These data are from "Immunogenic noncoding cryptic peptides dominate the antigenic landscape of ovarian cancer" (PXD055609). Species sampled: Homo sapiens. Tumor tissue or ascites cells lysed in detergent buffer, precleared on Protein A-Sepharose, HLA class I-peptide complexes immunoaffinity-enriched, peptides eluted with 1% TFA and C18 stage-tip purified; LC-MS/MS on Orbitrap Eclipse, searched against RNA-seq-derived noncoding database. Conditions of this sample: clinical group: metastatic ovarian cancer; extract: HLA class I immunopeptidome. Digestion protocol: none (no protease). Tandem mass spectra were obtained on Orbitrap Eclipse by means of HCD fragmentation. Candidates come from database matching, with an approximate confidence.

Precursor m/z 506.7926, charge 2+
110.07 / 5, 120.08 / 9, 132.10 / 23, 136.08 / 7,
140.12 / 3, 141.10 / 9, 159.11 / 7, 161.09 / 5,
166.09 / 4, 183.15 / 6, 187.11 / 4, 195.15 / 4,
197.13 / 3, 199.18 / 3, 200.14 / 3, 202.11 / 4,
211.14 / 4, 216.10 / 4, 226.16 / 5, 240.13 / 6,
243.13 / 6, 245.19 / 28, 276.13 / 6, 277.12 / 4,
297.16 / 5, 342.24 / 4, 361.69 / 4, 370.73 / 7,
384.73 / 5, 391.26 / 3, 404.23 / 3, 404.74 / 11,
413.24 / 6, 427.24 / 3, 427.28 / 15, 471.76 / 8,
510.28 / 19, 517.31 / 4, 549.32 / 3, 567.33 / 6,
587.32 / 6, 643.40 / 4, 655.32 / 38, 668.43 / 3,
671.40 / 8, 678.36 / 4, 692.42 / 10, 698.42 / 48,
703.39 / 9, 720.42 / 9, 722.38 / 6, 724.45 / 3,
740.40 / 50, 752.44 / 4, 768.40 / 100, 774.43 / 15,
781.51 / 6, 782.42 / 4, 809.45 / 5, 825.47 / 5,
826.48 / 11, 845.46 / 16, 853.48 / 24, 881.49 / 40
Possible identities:
#1 VSQPRLAEL 0.95
PTMs: none; Elemental formula: C44H77N13O14; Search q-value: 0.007; Species: Homo sapiens; Measured neutral mass: 1011.571 Da; Residues whose order the peaks leave open: V1-S2, P4-A7
Fragment ions: y1 (132.10); a2 (159.11); b2 (187.11); y2-H2O (243.13); b3-H2O (297.16); y7-H2O(2+) (404.74); PRLAE internal (567.33); y6 (698.42); a7 (724.45); b7 (752.44); y7-NH3 (809.45); y7 (826.48); a8 (853.48); b8 (881.49)